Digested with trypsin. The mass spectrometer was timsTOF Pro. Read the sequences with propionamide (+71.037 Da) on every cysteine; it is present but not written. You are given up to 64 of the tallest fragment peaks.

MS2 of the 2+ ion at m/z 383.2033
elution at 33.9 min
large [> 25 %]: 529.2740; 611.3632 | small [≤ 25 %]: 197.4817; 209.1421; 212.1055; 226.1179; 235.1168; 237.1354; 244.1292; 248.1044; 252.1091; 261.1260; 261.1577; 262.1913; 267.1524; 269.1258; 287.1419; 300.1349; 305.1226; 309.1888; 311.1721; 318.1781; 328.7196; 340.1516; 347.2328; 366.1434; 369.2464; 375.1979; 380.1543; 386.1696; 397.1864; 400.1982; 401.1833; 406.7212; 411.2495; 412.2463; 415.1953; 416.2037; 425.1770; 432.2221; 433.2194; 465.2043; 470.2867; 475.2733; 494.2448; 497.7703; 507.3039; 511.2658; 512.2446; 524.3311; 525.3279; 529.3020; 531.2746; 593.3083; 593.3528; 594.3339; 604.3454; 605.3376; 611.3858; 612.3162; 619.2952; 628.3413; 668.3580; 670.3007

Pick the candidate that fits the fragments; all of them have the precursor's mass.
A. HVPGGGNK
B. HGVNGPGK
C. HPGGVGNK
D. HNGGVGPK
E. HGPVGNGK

The answer is A.

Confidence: firm
Peak annotations: 209.1421 -> a2, 212.1055 -> internal PGG, 237.1354 -> b2, 244.1292 -> y2-NH3, 261.1577 -> y2, 269.1258 -> internal PGGG, 311.1721 -> internal VPGG, 318.1781 -> y3, 375.1979 -> y4, 415.1953 -> y5-NH3, 432.2221 -> y5, 512.2446 -> y6-NH3, 529.2740 -> y6, 619.2952 -> b7, 628.3413 -> y7